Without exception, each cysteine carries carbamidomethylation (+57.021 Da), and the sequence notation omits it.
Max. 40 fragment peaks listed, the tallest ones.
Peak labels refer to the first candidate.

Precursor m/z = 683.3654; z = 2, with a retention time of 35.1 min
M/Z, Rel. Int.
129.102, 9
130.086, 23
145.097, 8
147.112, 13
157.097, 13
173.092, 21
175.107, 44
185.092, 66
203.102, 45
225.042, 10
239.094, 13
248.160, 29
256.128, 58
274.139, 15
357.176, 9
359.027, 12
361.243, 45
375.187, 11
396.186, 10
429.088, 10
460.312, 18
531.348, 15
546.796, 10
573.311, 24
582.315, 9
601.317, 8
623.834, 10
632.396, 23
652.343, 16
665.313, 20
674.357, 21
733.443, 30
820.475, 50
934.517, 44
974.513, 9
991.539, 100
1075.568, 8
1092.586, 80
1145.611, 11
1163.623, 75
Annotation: [(147.112, "y1"), (248.160, "y2"), (361.243, "y3"), (460.312, "y4"), (531.348, "y5"), (632.396, "y6"), (733.443, "y7"), (820.475, "y8"), (934.517, "y9"), (991.539, "y10"), (1092.586, "y11"), (546.796, "y11²⁺"), (1163.623, "y12"), (582.315, "y12²⁺"), (203.102, "b2"), (274.139, "b3"), (375.187, "b4"), (129.102, "y1-H2O"), (130.086, "y1-NH3"), (974.513, "y10-NH3"), (1075.568, "y11-NH3"), (1145.611, "y12-H2O"), (573.311, "y12-H2O²⁺"), (623.834, "y13-H2O²⁺"), (185.092, "b2-H2O"), (256.128, "b3-H2O"), (357.176, "b4-H2O"), (175.107, "a2"), (674.357, "p-H2O²⁺"), (145.097, "int. TA-CO"), (173.092, "int. TA")]
Possible sequences:
#1 TTATGNSTTAVLTK | 99%
Mods: none
Formula: C56H100N16O23
Theoretical neutral mass: 1364.7147 Da
Share of listed intensity explained: 89%
Bond coverage: 12 of 13
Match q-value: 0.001
Precursor neutral mass: 1364.716 Da
Specificity: one end was not made by the enzyme

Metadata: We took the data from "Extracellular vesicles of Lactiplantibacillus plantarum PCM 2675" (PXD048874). Recorded for this sample: organism: Lactiplantibacillus plantarum; strain: PCM 2675; material: extracellular vesicles; medium: MRS agar. The protease used was trypsin. These spectra were measured on Q Exactive HF.